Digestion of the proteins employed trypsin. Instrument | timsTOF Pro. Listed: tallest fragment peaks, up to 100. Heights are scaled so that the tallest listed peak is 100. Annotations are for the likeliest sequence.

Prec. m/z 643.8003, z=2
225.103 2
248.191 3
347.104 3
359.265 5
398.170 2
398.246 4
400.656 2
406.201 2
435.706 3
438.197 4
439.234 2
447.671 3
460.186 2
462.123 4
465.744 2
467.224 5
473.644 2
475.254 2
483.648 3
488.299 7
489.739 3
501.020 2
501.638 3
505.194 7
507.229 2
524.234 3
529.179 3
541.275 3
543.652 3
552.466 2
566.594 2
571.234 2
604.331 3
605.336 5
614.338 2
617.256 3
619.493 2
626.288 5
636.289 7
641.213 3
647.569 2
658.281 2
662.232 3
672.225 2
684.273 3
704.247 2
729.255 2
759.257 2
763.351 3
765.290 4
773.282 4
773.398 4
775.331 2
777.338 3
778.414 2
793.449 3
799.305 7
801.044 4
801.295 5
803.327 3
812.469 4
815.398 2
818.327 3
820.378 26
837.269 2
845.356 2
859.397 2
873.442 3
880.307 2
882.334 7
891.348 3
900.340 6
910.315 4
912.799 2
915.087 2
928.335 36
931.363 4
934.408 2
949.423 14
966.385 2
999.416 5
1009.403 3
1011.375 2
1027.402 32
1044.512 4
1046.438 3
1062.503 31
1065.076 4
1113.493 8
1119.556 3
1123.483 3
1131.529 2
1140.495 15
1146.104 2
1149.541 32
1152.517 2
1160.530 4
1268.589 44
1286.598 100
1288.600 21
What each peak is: 359.27: y3, 460.19: internal IEGC(+57.02), 462.12: internal EGC(+57.02)D, 467.22: b4, 488.30: y4, 505.19: b9-H2O^2, 524.23: b5, 684.27: b6, 763.35: y6, 799.31: b7, 820.38: y7, 900.34: a8, 910.32: b8-H2O, 928.34: b8, 949.42: y8, 999.42: a9, 1009.40: b9-H2O, 1027.40: b9, 1044.51: y9-H2O, 1062.50: y9, 1131.53: y10-H2O, 1140.50: b10, 1149.54: y10, 1286.60: p
Sequence: HSIEGC(+57.02)DEVIK
Match probability: 0.99
Calculated mass: 1285.5973 Da
Precursor error: -8.7 ppm
Explained intensity: 56%
Cleavages seen: 10 of 10
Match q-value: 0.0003
Stretches of unproven order: none